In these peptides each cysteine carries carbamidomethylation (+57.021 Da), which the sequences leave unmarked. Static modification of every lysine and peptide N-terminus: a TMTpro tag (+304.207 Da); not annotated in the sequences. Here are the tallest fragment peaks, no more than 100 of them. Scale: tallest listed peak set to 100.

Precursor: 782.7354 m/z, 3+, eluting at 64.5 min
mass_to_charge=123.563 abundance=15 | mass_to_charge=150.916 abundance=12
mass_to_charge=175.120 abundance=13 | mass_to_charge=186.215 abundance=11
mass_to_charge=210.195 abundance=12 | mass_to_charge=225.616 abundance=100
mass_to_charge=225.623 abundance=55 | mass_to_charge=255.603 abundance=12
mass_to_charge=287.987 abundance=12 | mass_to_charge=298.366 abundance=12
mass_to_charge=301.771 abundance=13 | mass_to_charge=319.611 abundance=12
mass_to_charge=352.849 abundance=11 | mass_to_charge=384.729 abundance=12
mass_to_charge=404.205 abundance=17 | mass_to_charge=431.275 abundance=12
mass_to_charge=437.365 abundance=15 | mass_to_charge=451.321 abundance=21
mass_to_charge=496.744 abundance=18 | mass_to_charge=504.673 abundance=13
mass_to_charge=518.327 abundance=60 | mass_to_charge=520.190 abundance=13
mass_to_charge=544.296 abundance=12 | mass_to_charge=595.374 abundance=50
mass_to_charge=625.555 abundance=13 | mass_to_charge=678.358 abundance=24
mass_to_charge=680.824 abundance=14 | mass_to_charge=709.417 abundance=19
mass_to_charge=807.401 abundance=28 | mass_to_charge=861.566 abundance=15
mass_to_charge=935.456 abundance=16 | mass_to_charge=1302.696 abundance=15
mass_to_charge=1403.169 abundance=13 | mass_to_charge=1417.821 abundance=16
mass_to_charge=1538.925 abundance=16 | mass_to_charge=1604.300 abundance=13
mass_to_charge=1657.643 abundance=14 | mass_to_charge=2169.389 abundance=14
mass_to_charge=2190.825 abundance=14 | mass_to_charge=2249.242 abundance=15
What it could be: {"NVCEQGTSTVEQNSGK": "90%"}
PTMs: only the fixed ones; Elemental formula: C83[13C]14H162N24[15N]4O36S; Monoisotopic mass: 2345.1778 Da; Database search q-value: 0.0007; Measured neutral mass: 2345.184 Da
Peak annotations: 451.321 (y1); 518.327 (b2); 595.374 (y3); 678.358 (b3); 709.417 (y4); 807.401 (b4); 935.456 (b5)

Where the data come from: Derived from Rattus norvegicus. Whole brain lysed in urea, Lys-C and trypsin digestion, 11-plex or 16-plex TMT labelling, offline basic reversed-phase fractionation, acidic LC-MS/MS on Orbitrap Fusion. Experimental condition: material: whole brain. The protease used was trypsin. MS/MS on Orbitrap Fusion, fragmentation by HCD.